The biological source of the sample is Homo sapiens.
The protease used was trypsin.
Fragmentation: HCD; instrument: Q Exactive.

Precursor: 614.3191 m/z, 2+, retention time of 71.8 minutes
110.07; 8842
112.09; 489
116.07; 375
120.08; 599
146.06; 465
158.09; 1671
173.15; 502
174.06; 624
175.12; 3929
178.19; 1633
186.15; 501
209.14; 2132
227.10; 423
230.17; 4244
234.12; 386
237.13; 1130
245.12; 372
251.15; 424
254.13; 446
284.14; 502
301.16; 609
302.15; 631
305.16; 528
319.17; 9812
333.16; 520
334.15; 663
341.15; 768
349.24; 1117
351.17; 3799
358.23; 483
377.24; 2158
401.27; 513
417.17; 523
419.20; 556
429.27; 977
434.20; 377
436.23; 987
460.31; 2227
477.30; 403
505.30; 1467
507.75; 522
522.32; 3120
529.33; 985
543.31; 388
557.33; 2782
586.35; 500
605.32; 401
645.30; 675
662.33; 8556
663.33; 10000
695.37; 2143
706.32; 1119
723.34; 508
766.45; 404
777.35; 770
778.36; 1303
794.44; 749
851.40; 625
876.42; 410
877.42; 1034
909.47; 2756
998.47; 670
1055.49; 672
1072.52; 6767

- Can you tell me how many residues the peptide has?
  It contains 8 residues.

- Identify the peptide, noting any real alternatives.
  (+229.16)-FQW(+3.99)VDGSR, highly likely

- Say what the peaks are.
  y1 = 175.12 | y3 = 319.17 | y4 = 434.20 | y6 = 723.34 | y7 = 851.40 | b1 = 377.24 | b2 = 505.30 | b3 = 695.37 | b4 = 794.44 | b5 = 909.47 | y1-NH3 = 158.09 | y2-NH3 = 245.12 | y3-H2O = 301.16 | y3-NH3 = 302.15 | y4-NH3 = 417.17 | y6-NH3 = 706.32 | a1 = 349.24 | a2 = 477.30 | a4 = 766.45 | parent-H2O 2+ = 605.32 | immonium R-NH3 = 112.09 | immonium F = 120.08 | whole tag = 230.17

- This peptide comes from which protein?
  Bone marrow proteoglycan (PRG2, P13727), residues 172 to 179.

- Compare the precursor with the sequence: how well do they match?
  By calculation the m/z is 614.3196, which means an error of -0.8 ppm.

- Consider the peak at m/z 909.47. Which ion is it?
  m/z 909.47 is assigned as b5, that is, the first 5 residues (FQWVD), charge 1+.